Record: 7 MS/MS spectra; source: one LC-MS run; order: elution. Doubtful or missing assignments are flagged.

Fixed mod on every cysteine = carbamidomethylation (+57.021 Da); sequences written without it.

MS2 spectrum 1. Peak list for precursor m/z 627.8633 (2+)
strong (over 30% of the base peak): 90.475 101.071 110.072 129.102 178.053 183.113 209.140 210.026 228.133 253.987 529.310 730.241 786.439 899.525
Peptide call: GAVQLASVPKER
ID confidence: 0.90
Bonds covered: 4 of 11
Protein match: Spliced leader RNA PSE-promoter transcription factor, putative (LtaPh_2605600, A0A640KP19)
Fragment annotation: 101.071 = a_2, 228.133 = b_3, 529.310 = y_4, 786.439 = y_7, 899.525 = y_8

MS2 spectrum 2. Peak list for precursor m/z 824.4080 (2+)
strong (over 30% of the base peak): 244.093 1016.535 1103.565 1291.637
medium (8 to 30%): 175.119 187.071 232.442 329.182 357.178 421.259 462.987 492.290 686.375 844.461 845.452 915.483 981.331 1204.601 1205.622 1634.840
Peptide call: DAGLSTSTASAGHAFVR
ID confidence: 0.99
Bonds covered: 11 of 16
Protein match: Uncharacterized protein (LtaPh_0200400, A0A640K8F8)
Fragment annotation: 175.119 = y_1, 187.071 = b_2, 244.093 = b_3, 329.182 = a_4, 357.178 = b_4, 421.259 = y_3, 492.290 = y_4, 686.375 = y_6, 915.483 = y_9, 1016.535 = y_10, 1103.565 = y_11, 1204.601 = y_12, 1291.637 = y_13

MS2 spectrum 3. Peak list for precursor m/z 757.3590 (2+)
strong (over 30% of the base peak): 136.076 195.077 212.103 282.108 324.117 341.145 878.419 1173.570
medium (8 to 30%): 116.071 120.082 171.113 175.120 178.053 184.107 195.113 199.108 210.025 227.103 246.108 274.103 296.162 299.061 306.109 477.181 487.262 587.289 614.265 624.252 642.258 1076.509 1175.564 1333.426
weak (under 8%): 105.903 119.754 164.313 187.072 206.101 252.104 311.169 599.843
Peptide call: NPEPPTPYMPSQR
ID confidence: 0.99
Bonds covered: 6 of 12
Protein match: Uncharacterized protein (LtaPh_2005600, A0A640KEI6)
Fragment annotation: 136.076 = Imm-Y, 171.113 = internal PT-CO, 175.120 = y_1, 184.107 = a_2, 195.077 = b_2-NH3, 195.113 = internal PP, 199.108 = internal PT, 212.103 = b_2, 227.103 = internal PE, 296.162 = internal PPT, 324.117 = b_3-NH3, 341.145 = b_3, 487.262 = y_4, 587.289 = y_10^2, 878.419 = y_7, 1076.509 = y_9, 1173.570 = y_10

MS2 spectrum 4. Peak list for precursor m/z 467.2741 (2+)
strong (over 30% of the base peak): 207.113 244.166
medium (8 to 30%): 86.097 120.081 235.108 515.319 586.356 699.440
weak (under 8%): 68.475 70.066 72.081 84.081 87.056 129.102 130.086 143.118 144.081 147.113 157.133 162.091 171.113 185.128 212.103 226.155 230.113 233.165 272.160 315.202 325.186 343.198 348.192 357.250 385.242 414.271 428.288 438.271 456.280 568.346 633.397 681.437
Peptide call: SFLATGLPK
ID confidence: 0.99
Bonds covered: 7 of 8
Protein match: Uncharacterized protein (LtaPh_1612200, A0A640KCQ4)
Fragment annotation: 70.066 = Imm-P, 84.081 = Imm-K-NH3, 86.097 = Imm-L/I, 120.081 = Imm-F, 129.102 = y_1-H2O, 130.086 = y_1-NH3, 143.118 = internal GL-CO, 147.113 = y_1, 157.133 = internal LA-CO, 171.113 = internal GL, 185.128 = internal LA, 207.113 = a_2, 212.103 = internal ATG-H2O, 226.155 = y_2-H2O, 230.113 = internal ATG, 235.108 = b_2, 244.166 = y_2, 272.160 = internal TGL, 343.198 = internal LATG, 348.192 = b_3, 357.250 = y_3, 414.271 = y_4, 515.319 = y_5, 568.346 = y_6-H2O, 586.356 = y_6, 699.440 = y_7

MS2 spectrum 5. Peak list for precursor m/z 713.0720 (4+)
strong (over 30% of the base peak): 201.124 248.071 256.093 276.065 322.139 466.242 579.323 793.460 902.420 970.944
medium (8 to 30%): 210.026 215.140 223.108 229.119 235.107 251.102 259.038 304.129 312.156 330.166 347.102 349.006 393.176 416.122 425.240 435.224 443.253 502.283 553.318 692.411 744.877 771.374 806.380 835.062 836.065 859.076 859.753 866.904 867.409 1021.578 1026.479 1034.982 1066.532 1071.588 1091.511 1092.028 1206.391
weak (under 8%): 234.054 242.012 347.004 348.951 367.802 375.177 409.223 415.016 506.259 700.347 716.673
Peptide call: DCASYALQHADELGFWHVSGNCRR
ID confidence: 0.90
Bonds covered: 8 of 23
Protein match: Uncharacterized protein (LtaPh_1513400, A0A640KIL4)
Fragment annotation: 248.071 = a_2, 276.065 = b_2, 304.129 = internal ASY-H2O, 322.139 = internal ASY, 347.102 = b_3, 375.177 = y_6^2, 393.176 = internal ASYA, 416.122 = b_4-H2O, 435.224 = internal SYAL, 835.062 = y_21^3, 866.904 = y_14^2, 867.409 = y_14^2 isotope, 902.420 = y_15^2, 970.944 = y_16^2, 1034.982 = y_17^2, 1091.511 = y_18^2

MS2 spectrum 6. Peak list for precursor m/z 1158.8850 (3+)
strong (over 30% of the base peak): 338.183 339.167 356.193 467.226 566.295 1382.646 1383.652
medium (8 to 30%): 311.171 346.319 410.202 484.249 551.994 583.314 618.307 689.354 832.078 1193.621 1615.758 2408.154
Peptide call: QVQAGVQPETWTSGDRVATSTEEAWAANEVEK
ID confidence: 0.60
Lower-ranked matches: anything else (0.40)
Fragment annotation: 338.183 = b_3-H2O, 339.167 = b_3-NH3, 356.193 = b_3, 410.202 = b_4-NH3, 467.226 = b_5-NH3, 484.249 = b_5, 566.295 = b_6-NH3, 583.314 = b_6, 618.307 = y_5, 689.354 = y_6, 1382.646 = y_25^2, 1615.758 = y_30-NH3^2

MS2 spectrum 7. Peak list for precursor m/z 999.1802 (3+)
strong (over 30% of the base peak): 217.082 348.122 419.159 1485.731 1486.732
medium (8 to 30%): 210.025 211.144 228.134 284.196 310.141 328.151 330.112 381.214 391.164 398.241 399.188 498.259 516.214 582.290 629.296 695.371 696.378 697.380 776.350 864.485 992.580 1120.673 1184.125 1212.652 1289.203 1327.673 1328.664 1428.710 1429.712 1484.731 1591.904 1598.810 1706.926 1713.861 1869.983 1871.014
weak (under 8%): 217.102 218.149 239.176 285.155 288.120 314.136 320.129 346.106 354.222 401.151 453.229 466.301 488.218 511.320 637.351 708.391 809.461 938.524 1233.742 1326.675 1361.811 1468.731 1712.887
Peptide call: TDMAPLPTEAVYDTEQLKKNLALMFR
ID confidence: 0.99
Bonds covered: 15 of 25
Protein match: pyruvate dehydrogenase (acetyl-transferring) (LtaPh_1813400, A0A640KF87)
Fragment annotation: 211.144 = internal PL, 217.082 = b_2, 228.134 = internal NL, 310.141 = internal PTE-H2O, 320.129 = a_3, 328.151 = internal PTE, 330.112 = b_3-H2O, 348.122 = b_3, 391.164 = a_4, 399.188 = internal PTEA, 401.151 = b_4-H2O, 419.159 = b_4, 453.229 = y_3, 488.218 = a_5, 498.259 = internal PTEAV, 516.214 = b_5, 629.296 = b_6, 637.351 = y_5, 864.485 = y_7, 992.580 = y_8, 1120.673 = y_9, 1184.125 = y_20^2, 1233.742 = y_10, 1289.203 = y_22^2, 1328.664 = b_24-H2O^2, 1361.811 = y_11, 1591.904 = y_13, 1706.926 = y_14, 1869.983 = y_15

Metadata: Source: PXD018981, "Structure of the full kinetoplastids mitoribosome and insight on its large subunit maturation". The study's record names Leishmania tarentolae and Trypanosoma cruzi cruzi. Enzymatic digestion was performed using trypsin. MS instrument: Q Exactive.